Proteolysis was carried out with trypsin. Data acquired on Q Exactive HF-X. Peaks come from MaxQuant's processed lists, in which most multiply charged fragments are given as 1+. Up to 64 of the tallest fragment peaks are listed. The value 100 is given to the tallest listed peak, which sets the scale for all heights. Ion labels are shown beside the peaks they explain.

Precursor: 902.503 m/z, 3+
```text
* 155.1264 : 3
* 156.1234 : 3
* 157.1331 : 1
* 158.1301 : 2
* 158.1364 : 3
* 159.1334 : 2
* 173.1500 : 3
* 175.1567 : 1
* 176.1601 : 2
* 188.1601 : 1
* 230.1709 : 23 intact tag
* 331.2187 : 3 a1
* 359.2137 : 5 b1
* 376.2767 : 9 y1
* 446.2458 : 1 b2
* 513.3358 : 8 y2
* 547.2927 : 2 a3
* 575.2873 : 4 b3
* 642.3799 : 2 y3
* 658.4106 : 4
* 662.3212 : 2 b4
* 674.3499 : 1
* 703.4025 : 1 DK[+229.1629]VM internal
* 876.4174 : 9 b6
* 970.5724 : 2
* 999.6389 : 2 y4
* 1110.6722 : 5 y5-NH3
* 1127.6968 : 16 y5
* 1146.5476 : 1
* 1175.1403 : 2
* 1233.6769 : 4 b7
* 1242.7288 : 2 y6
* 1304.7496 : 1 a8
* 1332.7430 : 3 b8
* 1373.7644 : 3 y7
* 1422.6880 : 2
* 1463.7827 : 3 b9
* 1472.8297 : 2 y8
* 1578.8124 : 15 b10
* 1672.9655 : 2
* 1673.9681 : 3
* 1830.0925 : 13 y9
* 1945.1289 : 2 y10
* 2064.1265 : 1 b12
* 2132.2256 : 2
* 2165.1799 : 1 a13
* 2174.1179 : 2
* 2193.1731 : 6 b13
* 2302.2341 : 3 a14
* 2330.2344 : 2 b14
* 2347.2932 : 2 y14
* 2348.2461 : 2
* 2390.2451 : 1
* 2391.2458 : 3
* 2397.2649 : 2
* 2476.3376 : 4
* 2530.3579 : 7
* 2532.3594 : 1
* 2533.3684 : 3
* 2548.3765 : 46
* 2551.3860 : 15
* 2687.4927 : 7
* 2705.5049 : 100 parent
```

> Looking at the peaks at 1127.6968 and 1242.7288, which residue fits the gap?
Observed difference: 115.0320. Matching residue: aspartate (D). Residue mass: 115.0269.

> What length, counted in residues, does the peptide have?
The peptide has 15 residues.

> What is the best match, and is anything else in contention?
1. [+229.1629]-ESESVDK[+229.1629]VMDQK[+229.1629]EHK[+229.1629]: very strong

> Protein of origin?
Heterogeneous nuclear ribonucleoprotein D0 (HNRNPD, Q14103), residues 147 to 161.

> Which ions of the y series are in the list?
y1, y2, y3, y4, y5, y6, y7, y8, y9, y10 and y14.